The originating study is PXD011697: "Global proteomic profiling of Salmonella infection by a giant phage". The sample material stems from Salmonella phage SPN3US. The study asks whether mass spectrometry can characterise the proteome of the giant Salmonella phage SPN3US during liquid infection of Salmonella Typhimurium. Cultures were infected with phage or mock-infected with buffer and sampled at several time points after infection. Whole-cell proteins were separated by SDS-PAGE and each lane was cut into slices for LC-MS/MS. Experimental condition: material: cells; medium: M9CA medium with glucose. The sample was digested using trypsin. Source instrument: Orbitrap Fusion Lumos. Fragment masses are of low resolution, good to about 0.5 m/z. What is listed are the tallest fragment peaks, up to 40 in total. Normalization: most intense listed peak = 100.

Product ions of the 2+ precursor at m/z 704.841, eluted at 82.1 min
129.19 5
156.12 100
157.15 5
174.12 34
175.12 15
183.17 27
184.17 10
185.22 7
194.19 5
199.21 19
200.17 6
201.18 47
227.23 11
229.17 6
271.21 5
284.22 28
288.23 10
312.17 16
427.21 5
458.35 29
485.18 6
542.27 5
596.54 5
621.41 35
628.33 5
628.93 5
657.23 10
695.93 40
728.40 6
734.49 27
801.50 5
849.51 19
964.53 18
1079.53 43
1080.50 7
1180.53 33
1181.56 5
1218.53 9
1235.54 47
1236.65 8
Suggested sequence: (+42.01)-WTDDDLYGIIR (0.90)
Formula: C64H93N15O21 | Monoisotopic mass: 1407.6670 Da | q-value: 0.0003 | Order taken from the database: G8-I9
Interpreted peaks: y1 = 175.12; y2 = 288.23; y4 = 458.35; y5 = 621.41; y6 = 734.49; y7 = 849.51; y8 = 964.53; y9 = 1079.53; y10 = 1180.53; b1 = 229.17; y2-17 = 271.21; b2-18 = 312.17; b3-18 = 427.21; b4-18 = 542.27; b5-18 = 657.23; a1 = 201.18; p-18^2 = 695.93; y9 iso1 = 1080.50; y10 iso1 = 1181.56